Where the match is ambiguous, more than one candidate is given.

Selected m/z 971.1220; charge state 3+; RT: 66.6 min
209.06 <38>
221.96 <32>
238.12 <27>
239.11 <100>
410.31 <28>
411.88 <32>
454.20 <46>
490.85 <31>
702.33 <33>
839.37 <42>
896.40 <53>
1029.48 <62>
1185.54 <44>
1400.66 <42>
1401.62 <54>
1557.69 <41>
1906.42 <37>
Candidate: THTNPLSFMPSAAGVGSAAAFGHSAEHMK (high, 90%)
Mods: none; Mass error: -3.4 ppm; Explained intensity: 57%; Cleavages seen: 8 of 28; Protein match: 2-oxoglutarate:ferredoxin oxidoreductase delta subunit (forD, A0A0K2G932); Protein's organism: Nitrospira moscoviensis; Stretches of unproven order: T1-H2, T3-N4, P5-M9, P10-V15, G16-A18, A19-F21, S24-K29
Fragment matches:
209.06 <38> = unknown
221.96 <32> = unknown
238.12 <27> = unknown
239.11 <100> = b2
410.31 <28> = unknown
411.88 <32> = unknown
454.20 <46> = b4
490.85 <31> = unknown
702.33 <33> = y6
839.37 <42> = y7
896.40 <53> = y8
1029.48 <62> = b9
1185.54 <44> = y11
1400.66 <42> = y14
1401.62 <54> = unknown
1557.69 <41> = unknown
1906.42 <37> = unknown

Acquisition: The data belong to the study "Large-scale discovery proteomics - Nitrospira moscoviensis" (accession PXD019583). organism=Nitrospira moscoviensis. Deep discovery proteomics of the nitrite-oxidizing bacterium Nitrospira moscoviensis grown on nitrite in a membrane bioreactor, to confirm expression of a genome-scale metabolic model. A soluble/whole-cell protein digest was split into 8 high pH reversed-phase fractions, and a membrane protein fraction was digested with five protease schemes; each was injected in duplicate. Protease: trypsin. Note that the instrument was Q Exactive.